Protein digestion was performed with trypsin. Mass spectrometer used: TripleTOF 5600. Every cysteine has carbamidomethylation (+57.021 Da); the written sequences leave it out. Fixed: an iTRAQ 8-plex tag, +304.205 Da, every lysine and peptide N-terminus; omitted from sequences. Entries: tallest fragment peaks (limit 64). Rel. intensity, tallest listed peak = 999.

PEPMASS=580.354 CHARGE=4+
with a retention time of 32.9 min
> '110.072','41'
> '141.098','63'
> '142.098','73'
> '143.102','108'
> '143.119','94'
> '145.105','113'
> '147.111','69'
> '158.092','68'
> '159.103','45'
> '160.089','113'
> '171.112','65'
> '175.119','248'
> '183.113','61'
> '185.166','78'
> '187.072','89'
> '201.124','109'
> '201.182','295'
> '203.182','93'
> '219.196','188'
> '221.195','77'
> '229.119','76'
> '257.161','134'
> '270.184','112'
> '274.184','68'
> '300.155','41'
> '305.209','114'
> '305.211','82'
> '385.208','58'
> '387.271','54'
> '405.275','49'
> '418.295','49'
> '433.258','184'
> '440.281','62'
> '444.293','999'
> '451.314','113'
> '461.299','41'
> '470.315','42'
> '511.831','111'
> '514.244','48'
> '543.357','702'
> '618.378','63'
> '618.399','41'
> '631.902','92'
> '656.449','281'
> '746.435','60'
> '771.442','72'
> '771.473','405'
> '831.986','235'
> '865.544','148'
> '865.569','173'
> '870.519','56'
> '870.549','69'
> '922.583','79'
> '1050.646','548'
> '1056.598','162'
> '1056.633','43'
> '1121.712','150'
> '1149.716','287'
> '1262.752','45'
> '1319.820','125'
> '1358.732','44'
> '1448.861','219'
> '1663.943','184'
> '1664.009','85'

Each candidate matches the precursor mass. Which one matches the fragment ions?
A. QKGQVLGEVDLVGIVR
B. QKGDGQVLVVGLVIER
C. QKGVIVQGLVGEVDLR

Option A, QKGQVLGEVDLVGIVR.

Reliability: high
Assignments:
* 143.119 = internal-LG-CO
* 158.092 = y1-NH3
* 171.112 = internal-LG
* 175.119 = y1
* 187.072 = internal-GE
* 201.124 = internal-EV-CO
* 229.119 = internal-EV
* 257.161 = y2-NH3
* 274.184 = y2
* 300.155 = internal-LGE
* 305.211 = cleaved tag
* 385.208 = internal-DLVG
* 387.271 = y3
* 405.275 = a1
* 444.293 = y4
* 543.357 = y5
* 631.902 = b6²⁺
* 656.449 = y6
* 771.473 = y7
* 831.986 = b10²⁺
* 865.569 = b2
* 870.549 = y8
* 922.583 = b3
* 1050.646 = b4
* 1056.598 = y10
* 1149.716 = b5
* 1319.820 = b7
* 1448.861 = b8